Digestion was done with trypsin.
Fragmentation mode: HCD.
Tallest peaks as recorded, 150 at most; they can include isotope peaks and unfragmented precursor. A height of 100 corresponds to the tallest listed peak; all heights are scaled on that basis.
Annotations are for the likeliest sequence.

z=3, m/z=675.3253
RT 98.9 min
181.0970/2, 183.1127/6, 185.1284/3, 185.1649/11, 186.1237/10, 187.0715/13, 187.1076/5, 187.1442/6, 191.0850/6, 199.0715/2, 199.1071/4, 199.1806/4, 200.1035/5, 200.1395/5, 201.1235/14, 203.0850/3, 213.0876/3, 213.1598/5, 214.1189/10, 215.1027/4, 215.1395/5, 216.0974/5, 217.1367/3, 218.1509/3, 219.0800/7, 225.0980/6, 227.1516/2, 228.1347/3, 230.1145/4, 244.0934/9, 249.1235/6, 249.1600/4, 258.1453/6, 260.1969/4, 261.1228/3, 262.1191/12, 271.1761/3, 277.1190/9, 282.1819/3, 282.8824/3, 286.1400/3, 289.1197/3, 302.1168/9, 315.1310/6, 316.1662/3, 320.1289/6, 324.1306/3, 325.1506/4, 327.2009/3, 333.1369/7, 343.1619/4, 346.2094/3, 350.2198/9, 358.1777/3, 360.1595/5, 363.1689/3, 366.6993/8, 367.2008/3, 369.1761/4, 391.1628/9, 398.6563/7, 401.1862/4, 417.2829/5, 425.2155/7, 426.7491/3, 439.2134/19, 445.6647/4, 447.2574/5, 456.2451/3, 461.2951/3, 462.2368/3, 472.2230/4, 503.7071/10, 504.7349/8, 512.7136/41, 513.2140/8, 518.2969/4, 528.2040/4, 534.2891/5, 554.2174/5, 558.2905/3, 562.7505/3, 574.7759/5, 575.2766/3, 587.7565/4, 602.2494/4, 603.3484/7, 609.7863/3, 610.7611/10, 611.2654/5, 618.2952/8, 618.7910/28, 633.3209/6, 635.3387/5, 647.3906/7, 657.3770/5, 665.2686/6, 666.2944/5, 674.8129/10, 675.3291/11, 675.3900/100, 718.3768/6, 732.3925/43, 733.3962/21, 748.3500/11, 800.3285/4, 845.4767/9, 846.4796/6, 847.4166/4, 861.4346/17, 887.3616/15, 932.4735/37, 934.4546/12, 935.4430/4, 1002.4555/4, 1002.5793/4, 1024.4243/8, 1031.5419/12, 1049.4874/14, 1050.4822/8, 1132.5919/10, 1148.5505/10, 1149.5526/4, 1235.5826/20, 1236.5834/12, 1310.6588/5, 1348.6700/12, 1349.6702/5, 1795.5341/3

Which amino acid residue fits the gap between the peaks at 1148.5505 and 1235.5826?
Measured gap 87.0321 versus residue mass 87.0320: a match to serine (S).

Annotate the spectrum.
187.0715 b2+; 417.2829 y4+; 574.7759 y11++; 575.2766 y11++ isotope; 603.3484 y6+; 609.7863 y12-NH3++; 618.2952 y12++; 718.3768 y7+; 847.4166 y8+; 934.4546 y9+; 1049.4874 y10+; 1050.4822 y10+ isotope; 1148.5505 y11+; 1149.5526 y11+ isotope; 1235.5826 y12+; 1236.5834 y12+ isotope; 1348.6700 y13+; 1349.6702 y13+ isotope

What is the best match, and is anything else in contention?
GEFENVLSVDSEDGEAAKK (85%)
Looks chimeric with: SMTVALDDETIR [z=2] - 219.0800 b2+; 320.1289 b3+; 518.2969 y4+; 633.3209 y5+; 748.3500 y6+; 861.4346 y7+; 932.4735 y8+; 1031.5419 y9+; 1132.5919 y10+